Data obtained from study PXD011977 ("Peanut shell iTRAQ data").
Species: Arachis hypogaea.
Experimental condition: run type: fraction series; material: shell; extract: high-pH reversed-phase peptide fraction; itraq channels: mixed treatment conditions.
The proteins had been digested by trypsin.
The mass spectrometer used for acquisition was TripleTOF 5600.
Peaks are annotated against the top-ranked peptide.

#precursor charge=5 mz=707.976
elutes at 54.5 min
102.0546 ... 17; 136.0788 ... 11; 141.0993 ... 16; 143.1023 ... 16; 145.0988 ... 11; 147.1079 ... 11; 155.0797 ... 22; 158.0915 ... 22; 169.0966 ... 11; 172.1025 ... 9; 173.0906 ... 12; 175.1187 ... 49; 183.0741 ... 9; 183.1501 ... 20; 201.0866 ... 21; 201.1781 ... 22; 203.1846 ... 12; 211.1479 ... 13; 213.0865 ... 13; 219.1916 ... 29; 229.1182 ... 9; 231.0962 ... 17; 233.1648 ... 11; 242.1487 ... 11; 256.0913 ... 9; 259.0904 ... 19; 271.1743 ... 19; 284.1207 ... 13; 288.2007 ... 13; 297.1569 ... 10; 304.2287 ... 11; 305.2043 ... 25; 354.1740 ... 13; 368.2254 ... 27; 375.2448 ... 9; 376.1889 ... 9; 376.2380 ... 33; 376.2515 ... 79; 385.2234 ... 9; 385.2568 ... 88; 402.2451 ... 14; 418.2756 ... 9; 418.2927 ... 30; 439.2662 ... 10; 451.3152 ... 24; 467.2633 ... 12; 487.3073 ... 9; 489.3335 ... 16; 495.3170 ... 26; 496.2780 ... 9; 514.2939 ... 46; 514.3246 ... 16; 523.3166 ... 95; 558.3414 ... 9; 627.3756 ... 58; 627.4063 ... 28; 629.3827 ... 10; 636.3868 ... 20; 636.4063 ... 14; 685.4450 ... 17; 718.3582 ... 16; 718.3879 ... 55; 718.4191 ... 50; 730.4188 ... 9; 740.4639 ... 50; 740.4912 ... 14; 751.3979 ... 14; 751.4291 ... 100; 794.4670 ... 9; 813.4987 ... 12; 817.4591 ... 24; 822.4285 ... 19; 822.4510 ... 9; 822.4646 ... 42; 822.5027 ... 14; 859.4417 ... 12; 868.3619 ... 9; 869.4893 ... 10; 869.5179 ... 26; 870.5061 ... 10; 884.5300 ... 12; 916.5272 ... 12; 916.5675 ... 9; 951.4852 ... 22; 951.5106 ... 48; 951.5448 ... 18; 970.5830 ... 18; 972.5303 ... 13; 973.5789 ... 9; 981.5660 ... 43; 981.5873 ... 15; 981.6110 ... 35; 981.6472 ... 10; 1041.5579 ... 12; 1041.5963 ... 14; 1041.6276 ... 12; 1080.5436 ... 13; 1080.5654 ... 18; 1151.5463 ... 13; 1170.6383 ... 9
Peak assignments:
y1	175.1187
y4	402.2451
y7	685.4450
y8	813.4987
y9	884.5300
y10	981.5873
b1	418.2927
b2	489.3335
b5	817.4591
b6	916.5272
y1-17	158.0915
y4-17	385.2234
immonium E	102.0546
Assignment: [iTRAQ8plex]-LANDVVPGYSFGC[Carbamidomethyl]VNAISGESIPAQGLLGLGR, 90%
Elemental formula: C149[13C]7H251N42[15N]O48S; Theoretical neutral mass: 3534.8448 Da; Intensity explained: 12%; Bond coverage: 10 of 31; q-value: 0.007; Source protein: Peptidase A1 domain-containing protein (Ahy_A08g038528, A0A445BTN3); Protein's organism: Arachis hypogaea; Measured neutral mass: 3534.844 Da; Order not fixed by the main ion series: N3-V5, P7-I22, G26-L28, G29-G31
Probable co-eluting peptide: [iTRAQ8plex]-AFIDAEEATELLEPLR, charge 3, m/z 707.72; its peaks: y2 288.2007, y3 385.2568, y4 514.2939, b2 523.3166, y6 740.4639, b4 751.4291, b5 822.4646, b6 951.5106, y9 1041.5963, b7 1080.5436, y10 1170.6383